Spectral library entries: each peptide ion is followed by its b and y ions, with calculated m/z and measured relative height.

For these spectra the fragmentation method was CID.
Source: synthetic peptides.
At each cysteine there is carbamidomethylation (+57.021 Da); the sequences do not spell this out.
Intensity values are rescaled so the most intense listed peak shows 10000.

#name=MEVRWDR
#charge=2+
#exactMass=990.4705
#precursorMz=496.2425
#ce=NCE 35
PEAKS
175.119 = 1600 = y1
261.090 = 400 = b2
366.201 = 10000 = y5^2+
430.722 = 100 = y6^2+
476.225 = 600 = y3
516.260 = 200 = b4
817.366 = 3601 = b6

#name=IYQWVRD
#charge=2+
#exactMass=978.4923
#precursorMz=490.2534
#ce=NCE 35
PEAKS
277.155 = 3601 = b2
290.146 = 2000 = y2
352.180 = 2000 = y5^2+
389.214 = 1600 = y3
405.213 = 2900 = b3
423.735 = 4700 = b6^2+
433.711 = 1000 = y6^2+
575.294 = 6201 = y4
591.293 = 700 = b4
690.361 = 800 = b5
703.352 = 10000 = y5
846.462 = 100 = b6
866.416 = 800 = y6

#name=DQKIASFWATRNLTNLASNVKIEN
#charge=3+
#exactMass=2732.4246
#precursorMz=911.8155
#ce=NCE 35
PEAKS
372.188 = 682 = b3
485.272 = 2046 = b4
503.282 = 909 = y4
524.267 = 455 = b9^2+
556.309 = 909 = b5
574.790 = 455 = b10^2+
602.351 = 682 = y5
643.341 = 682 = b6
652.841 = 909 = b11^2+
709.862 = 1136 = b12^2+
715.386 = 227 = y13^2+
716.394 = 1364 = y6
766.404 = 1364 = b13^2+
790.409 = 1364 = b7
793.436 = 682 = y14^2+
803.426 = 2046 = y7
816.928 = 1364 = b14^2+
873.950 = 7958 = b15^2+
874.463 = 5000 = y8
879.479 = 3183 = y16^2+
930.492 = 1819 = b16^2+
966.010 = 1591 = b17^2+
972.518 = 1591 = y17^2+
976.489 = 909 = b8
987.547 = 1136 = y9
1009.526 = 1591 = b18^2+
1046.053 = 1819 = y18^2+
1047.526 = 682 = b9
1066.548 = 1591 = b19^2+
1089.569 = 3638 = y19^2+
1101.590 = 1364 = y10
1116.082 = 2955 = b20^2+
1125.087 = 10000 = y20^2+
1148.573 = 455 = b10
1180.130 = 2955 = b21^2+
1181.629 = 9772 = y21^2+
1202.638 = 1364 = y11
1236.672 = 2955 = b22^2+
1245.677 = 3183 = y22^2+
1301.193 = 909 = b23^2+
1304.675 = 682 = b11
1429.765 = 227 = y13
1531.802 = 227 = b13

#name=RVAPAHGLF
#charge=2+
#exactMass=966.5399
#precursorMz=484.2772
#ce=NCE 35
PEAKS
166.086 = 300 = y1
279.170 = 100 = y2
316.685 = 1899 = b6^2+
327.214 = 500 = b3
336.192 = 300 = y3
345.196 = 10000 = b7^2+
401.738 = 7100 = b8^2+
473.251 = 400 = y4
495.304 = 1200 = b5
632.363 = 1300 = b6
641.341 = 400 = y6
689.384 = 400 = b7
802.468 = 100 = b8

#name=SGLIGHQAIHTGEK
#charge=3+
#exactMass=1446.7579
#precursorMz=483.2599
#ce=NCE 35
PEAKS
258.145 = 2000 = b3
286.145 = 300 = y5^2+
333.177 = 200 = y3
342.687 = 600 = y6^2+
371.229 = 500 = b4
378.206 = 400 = y7^2+
382.706 = 300 = b8^2+
428.250 = 100 = b5
434.225 = 700 = y4
439.248 = 200 = b9^2+
442.235 = 100 = y8^2+
507.778 = 500 = b10^2+
510.765 = 1400 = y9^2+
539.275 = 9399 = y10^2+
558.301 = 200 = b11^2+
571.283 = 900 = y5
586.812 = 1000 = b12^2+
595.817 = 10000 = y11^2+
651.333 = 1600 = b13^2+
652.359 = 2400 = y12^2+
680.870 = 900 = y13^2+
684.367 = 200 = y6
755.405 = 400 = y7
764.405 = 300 = b8
877.489 = 200 = b9
883.463 = 300 = y8

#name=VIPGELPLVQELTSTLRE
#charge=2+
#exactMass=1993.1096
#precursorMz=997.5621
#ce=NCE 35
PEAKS
496.277 = 339 = b5
706.373 = 1526 = y6
819.457 = 847 = y7
891.486 = 10000 = y16^2+
918.566 = 678 = b9
948.500 = 678 = y8
1046.625 = 339 = b10
1076.558 = 2881 = y9
1175.627 = 1187 = y10
1288.711 = 678 = y11
1385.763 = 6777 = y12
1389.799 = 339 = b13
1498.848 = 678 = y13
1781.964 = 508 = y16

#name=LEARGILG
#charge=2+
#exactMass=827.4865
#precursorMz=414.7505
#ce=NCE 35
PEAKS
189.123 = 2727 = y2
243.134 = 2598 = b2
320.692 = 909 = b6^2+
358.208 = 260 = y7^2+
359.229 = 260 = y4
377.235 = 10000 = b7^2+
470.272 = 390 = b4
515.330 = 260 = y5
527.294 = 260 = b5
586.367 = 6104 = y6
640.378 = 8833 = b6
715.410 = 649 = y7
753.462 = 390 = b7

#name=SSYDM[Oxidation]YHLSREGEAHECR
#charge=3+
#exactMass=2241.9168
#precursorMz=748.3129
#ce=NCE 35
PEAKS
301.129 = 1000 = y4^2+
335.150 = 3501 = y2
336.648 = 500 = y5^2+
453.162 = 500 = b4
464.192 = 1000 = y3
550.721 = 500 = b9^2+
572.252 = 1500 = y9^2+
601.251 = 2500 = y4
615.768 = 8501 = y10^2+
628.772 = 1000 = b10^2+
672.288 = 10000 = y5
693.293 = 1500 = b11^2+
721.804 = 3999 = b12^2+
740.839 = 4500 = y12^2+
786.325 = 2500 = b13^2+
801.331 = 500 = y6
822.371 = 5000 = y13^2+
858.352 = 2000 = y7
890.373 = 1500 = b15^2+
895.888 = 4500 = y14^2+
900.319 = 2500 = b7
953.402 = 4500 = y15^2+
954.894 = 4500 = b16^2+
987.395 = 1500 = y8
1013.403 = 2000 = b8
1034.934 = 4500 = y16^2+

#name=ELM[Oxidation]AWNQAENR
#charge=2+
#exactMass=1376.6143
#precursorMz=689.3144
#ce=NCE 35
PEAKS
243.134 = 290 = b2
289.162 = 1160 = y2
390.169 = 435 = b3
418.204 = 1884 = y3
461.206 = 435 = b4
489.242 = 2754 = y4
568.251 = 3479 = y9^2+
617.300 = 2319 = y5
624.793 = 435 = y10^2+
647.286 = 1884 = b5
731.343 = 10000 = y6
761.329 = 435 = b6
889.387 = 870 = b7
917.422 = 3914 = y7
960.424 = 580 = b8
988.460 = 3623 = y8
1089.467 = 580 = b9
1135.495 = 290 = y9
1203.510 = 435 = b10

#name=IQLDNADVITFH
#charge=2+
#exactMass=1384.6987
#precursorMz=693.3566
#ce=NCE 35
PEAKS
242.150 = 2300 = b2
303.145 = 300 = y2
355.234 = 700 = b3
404.193 = 1899 = y3
470.261 = 400 = b4
517.277 = 2000 = y4
572.785 = 400 = y10^2+
584.304 = 300 = b5
616.345 = 800 = y5
636.815 = 1300 = y11^2+
655.341 = 500 = b6
731.372 = 2000 = y6
770.368 = 400 = b7
802.409 = 1200 = y7
869.436 = 800 = b8
916.452 = 1500 = y8
982.520 = 1000 = b9
1031.479 = 3601 = y9
1083.568 = 100 = b10
1144.563 = 10000 = y10
1230.636 = 200 = b11

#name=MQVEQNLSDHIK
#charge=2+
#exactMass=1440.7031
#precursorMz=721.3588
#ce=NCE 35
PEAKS
260.106 = 3999 = b2
356.703 = 500 = y6^2+
359.175 = 2500 = b3
397.256 = 1700 = y3
477.754 = 200 = y8^2+
488.217 = 1100 = b4
512.283 = 1400 = y4
542.275 = 200 = y9^2+
591.764 = 6299 = b10^2+
599.315 = 5098 = y5
616.276 = 800 = b5
648.306 = 900 = b11^2+
655.839 = 1600 = y11^2+
712.399 = 9302 = y6
730.319 = 100 = b6
826.442 = 5200 = y7
843.403 = 1400 = b7
930.435 = 300 = b8
954.500 = 3601 = y8
1045.462 = 900 = b9
1083.543 = 7700 = y9
1182.521 = 10000 = b10
1295.605 = 2100 = b11
1310.670 = 200 = y11

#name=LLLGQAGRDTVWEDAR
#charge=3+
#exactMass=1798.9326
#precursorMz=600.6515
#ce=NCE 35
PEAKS
227.175 = 700 = b2
246.156 = 600 = y2
338.656 = 800 = y5^2+
340.259 = 200 = b3
361.183 = 300 = y3
388.190 = 100 = y6^2+
462.767 = 100 = b9^2+
490.226 = 800 = y4
513.291 = 700 = b10^2+
525.340 = 1000 = b5
562.825 = 1500 = b11^2+
638.307 = 400 = y11^2+
655.864 = 300 = b12^2+
676.305 = 4199 = y5
702.337 = 500 = y12^2+
720.386 = 300 = b13^2+
730.847 = 1500 = y13^2+
775.373 = 400 = y6
777.899 = 1000 = b14^2+
787.390 = 10000 = y14^2+
843.932 = 400 = y15^2+
1025.574 = 200 = b10
1124.642 = 600 = b11

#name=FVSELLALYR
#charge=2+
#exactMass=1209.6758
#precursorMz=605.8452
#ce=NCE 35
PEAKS
175.119 = 100 = y1
247.144 = 1899 = b2
334.176 = 300 = b3
338.182 = 3501 = y2
451.266 = 3601 = y3
463.219 = 500 = b4
482.777 = 400 = y8^2+
522.303 = 5898 = y4
532.311 = 100 = y9^2+
576.303 = 1801 = b5
635.388 = 4800 = y5
689.387 = 2900 = b6
748.472 = 1801 = y6
760.424 = 2000 = b7
873.508 = 2300 = b8
877.514 = 800 = y7
964.546 = 10000 = y8
1036.571 = 700 = b9
1063.615 = 100 = y9